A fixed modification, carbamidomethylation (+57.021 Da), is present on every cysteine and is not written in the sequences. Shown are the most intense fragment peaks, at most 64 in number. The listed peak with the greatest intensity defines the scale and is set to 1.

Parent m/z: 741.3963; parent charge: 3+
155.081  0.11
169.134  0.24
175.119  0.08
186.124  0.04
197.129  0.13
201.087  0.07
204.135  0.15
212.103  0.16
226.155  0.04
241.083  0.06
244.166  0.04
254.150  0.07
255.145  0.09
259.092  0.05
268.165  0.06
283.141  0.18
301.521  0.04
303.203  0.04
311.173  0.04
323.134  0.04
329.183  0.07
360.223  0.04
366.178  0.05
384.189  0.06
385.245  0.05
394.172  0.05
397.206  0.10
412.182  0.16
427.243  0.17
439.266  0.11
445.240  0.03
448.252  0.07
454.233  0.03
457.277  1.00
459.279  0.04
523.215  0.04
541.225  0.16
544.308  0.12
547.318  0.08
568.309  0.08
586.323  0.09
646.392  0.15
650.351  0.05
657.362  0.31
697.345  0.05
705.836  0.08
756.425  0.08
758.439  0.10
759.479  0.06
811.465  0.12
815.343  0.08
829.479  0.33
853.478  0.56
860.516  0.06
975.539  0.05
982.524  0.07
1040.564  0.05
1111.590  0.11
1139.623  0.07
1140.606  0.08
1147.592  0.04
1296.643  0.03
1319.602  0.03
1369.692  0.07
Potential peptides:
* KSTGAVLTAPGGAEEPVGEPGVAK (prob. 0.90)
Theoretical neutral mass: 2221.1590 Da
Precursor mass error: +3.6 ppm
Backbone bonds with an ion: 10 of 23
Precursor neutral mass: 2221.167 Da
Stretches of unproven order: K1-A5, L7-T8, A13-E14, G18-K24
Labelled peaks: 853.478: y9 | 829.479: b9 | 657.362: y7 | 283.141: internal-APGG | 427.243: y9 2+ | 212.103: internal-PGG | 541.225: internal-PGGAEE | 412.182: internal-PGGAE | 544.308: b6 | 811.465: b9-H2O | 1111.590: prec 2+ | 758.439: b8 | 756.425: y8 | 329.183: y7 2+ | 982.524: y10 | 254.150: internal-PVG | 1369.692: b15 | 697.345: y15 2+ | 385.245: internal-AVLT | 1040.564: b12 | 445.240: b5 | 1296.643: y14

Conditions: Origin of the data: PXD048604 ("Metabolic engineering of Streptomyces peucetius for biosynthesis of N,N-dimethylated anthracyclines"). Source organism: Streptomyces peucetius subsp. caesius. Protease used: trypsin. Fragmentation was carried out by HCD, with Q Exactive HF as the instrument.